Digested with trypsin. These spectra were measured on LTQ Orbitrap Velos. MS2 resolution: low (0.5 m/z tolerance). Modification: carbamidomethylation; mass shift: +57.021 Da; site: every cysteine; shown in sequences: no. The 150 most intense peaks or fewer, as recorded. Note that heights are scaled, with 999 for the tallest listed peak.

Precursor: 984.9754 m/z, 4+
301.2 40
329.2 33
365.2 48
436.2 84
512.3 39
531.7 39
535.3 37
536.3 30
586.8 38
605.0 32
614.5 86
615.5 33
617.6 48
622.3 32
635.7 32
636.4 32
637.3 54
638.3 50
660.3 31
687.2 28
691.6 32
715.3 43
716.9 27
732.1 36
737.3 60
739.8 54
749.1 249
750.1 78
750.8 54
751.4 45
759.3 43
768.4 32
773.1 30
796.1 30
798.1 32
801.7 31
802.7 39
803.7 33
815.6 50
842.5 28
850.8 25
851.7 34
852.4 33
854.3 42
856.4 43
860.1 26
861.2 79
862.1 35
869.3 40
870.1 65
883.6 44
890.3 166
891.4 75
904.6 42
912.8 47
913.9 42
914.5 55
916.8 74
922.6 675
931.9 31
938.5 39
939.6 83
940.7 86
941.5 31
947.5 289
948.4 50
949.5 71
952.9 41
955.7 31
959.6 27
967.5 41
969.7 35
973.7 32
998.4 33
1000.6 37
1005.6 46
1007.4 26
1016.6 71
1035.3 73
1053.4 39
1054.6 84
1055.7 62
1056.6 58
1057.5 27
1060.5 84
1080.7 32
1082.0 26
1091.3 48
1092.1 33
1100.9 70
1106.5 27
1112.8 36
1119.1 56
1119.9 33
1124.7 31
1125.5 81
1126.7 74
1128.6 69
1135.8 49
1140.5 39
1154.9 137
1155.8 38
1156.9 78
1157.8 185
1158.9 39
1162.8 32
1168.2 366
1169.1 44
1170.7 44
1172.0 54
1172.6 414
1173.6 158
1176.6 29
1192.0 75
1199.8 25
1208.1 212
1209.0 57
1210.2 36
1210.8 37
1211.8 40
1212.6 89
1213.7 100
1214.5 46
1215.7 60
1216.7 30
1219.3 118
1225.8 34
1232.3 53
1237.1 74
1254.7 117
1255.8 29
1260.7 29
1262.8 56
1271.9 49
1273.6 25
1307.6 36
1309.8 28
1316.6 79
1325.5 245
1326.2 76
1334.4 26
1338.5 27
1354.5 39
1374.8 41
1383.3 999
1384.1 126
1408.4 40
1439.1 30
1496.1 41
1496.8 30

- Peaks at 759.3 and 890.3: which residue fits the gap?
  Difference 131.0, in line with methionine (M) (residue mass 131.0).

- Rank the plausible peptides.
  VQHAPPEMGPQPCAEASWQFFMSDKPLHLSVSLSK
Certainty: 0.98

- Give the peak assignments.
  365.2 (b3) | 436.2 (b4) | 759.3 (b7) | 890.3 (b8) | 891.4 (b8 isotope) | 922.6 (y24+++) | 947.5 (b9) | 948.4 (b9 isotope) | 1054.6 (y28-H2O+++ or y28-NH3+++) | 1060.5 (y28+++) | 1080.7 (y10) | 1154.9 (y20++) | 1168.2 (y31+++) | 1172.6 (b11) | 1173.6 (b11 isotope) | 1219.3 (y21++) | 1254.7 (y22++) | 1383.3 (y24++)

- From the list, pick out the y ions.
  y10, y20, y21, y22, y24, y28 and y31.

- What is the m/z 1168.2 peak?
  m/z 1168.2 is assigned as y31+++, that is, the last 31 residues (PPEMGPQPCAEASWQFFMSDKPLHLSVSLSK), charge 3+.

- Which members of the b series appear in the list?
  b3, b4, b7, b8, b9 and b11.